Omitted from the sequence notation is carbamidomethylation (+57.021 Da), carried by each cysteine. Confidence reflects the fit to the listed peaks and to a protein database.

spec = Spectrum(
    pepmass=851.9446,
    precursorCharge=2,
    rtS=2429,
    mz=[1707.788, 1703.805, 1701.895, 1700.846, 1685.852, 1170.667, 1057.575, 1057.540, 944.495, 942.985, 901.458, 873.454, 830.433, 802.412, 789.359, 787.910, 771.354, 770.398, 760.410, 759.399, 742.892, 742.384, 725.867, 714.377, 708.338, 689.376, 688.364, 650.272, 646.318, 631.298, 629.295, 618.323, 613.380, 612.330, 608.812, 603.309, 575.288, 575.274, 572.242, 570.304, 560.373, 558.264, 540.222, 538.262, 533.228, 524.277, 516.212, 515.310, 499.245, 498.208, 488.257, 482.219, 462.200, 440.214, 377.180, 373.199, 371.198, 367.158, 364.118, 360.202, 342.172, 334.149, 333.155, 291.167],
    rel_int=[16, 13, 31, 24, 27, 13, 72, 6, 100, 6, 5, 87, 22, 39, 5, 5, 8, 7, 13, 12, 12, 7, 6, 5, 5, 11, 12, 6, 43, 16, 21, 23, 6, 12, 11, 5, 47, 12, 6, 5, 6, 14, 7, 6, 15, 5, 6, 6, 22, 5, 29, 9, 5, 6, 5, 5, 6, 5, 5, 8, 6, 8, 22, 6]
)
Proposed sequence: FANAELIAANLSGANAR
P(correct): 99%
Elemental formula: C73H119N23O24
Calculated mass: 1701.8798 Da
Precursor error: -3.0 ppm
Explained intensity: 60%
Bonds covered: 11 of 16
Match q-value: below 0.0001
Protein: Pentapeptide repeats containing protein (CCNA_01968, A0A0H3CAS8)
Neutral mass: 1701.875 Da
Residues the ladder does not order: F1-A2, A4-E5, G13-A14, N15-R17
Fragment assignments:
360.202 → y3
488.257 → y5
575.288 → y6
688.364 → y7
802.412 → y8
873.454 → y9
944.495 → y10
1057.575 → y11
1170.667 → y12
742.892 → y15 2+
333.155 → b3
533.228 → b5
646.318 → b6
759.399 → b7
830.433 → b8
558.264 → y6-NH3
516.212 → b5-NH3
629.295 → b6-NH3
742.384 → b7-NH3
618.323 → a6

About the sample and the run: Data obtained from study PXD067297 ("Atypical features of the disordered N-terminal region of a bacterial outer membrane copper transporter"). The origin of the sample is Caulobacter vibrioides NA1000. Protease: trypsin. The mass spectrometer used for acquisition was timsTOF Pro.